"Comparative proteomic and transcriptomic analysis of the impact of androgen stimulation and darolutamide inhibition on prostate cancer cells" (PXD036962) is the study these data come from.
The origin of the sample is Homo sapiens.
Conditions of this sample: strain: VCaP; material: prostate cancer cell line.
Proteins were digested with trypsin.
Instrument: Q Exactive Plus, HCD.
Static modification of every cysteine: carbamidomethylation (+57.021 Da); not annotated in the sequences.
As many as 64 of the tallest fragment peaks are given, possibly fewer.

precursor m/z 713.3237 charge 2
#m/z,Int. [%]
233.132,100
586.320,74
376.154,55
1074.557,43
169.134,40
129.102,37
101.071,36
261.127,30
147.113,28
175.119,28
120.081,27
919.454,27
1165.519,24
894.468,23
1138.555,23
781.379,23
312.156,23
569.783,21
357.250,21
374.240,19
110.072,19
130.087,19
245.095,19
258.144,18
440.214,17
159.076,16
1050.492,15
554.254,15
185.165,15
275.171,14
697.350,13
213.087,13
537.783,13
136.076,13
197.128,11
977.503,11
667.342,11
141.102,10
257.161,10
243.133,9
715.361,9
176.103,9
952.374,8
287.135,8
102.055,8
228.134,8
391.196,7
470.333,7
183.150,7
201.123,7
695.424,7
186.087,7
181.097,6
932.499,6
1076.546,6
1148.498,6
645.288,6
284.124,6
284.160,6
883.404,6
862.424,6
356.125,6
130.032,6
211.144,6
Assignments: Q immonium = 101.07 | E immonium = 102.06 | F immonium = 120.08 | y(1)-18 = 129.10 | y(1)-17 = 130.09 | y(1) = 147.11 | b(2)-64 = 197.13 | internal PD = 213.09 | internal VQ = 228.13 | a(2) = 233.13 | y(2)-18 = 257.16 | y(2)-17 = 258.14 | b(2) = 261.13 | y(2) = 275.17 | b(3)-64 = 312.16 | y(3) = 374.24 | b(3) = 376.15 | internal PDVQ = 440.21 | y(5) = 586.32 | y(6)-18 = 697.35 | y(6) = 715.36 | y(7) = 862.42 | y(8) = 919.45 | y(9) = 1050.49 | y(10)-17 = 1148.50 | y(10) = 1165.52
Possible sequences:
* M(ox)IDMGFEPDVQK (prob. 0.99)
PTMs: oxidation on M1
Elemental formula: C61H96N14O21S2
Calculated mass: 1424.6316 Da
Bond coverage: 9 of 11
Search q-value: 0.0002
Protein's organism: Homo sapiens
Measured neutral mass: 1424.633 Da
Residues whose order the peaks leave open: M1-I2, P8-D9
Probable second peptide in the scan: TGQPM(ox)INLYTDR [z=2] - b(2) = 159.08 | y(1) = 175.12 | b(3) = 287.14 | y(3) = 391.20 | y(4) = 554.25 | y(5) = 667.34 | y(6) = 781.38 | y(7) = 894.47 | y(9) = 1138.56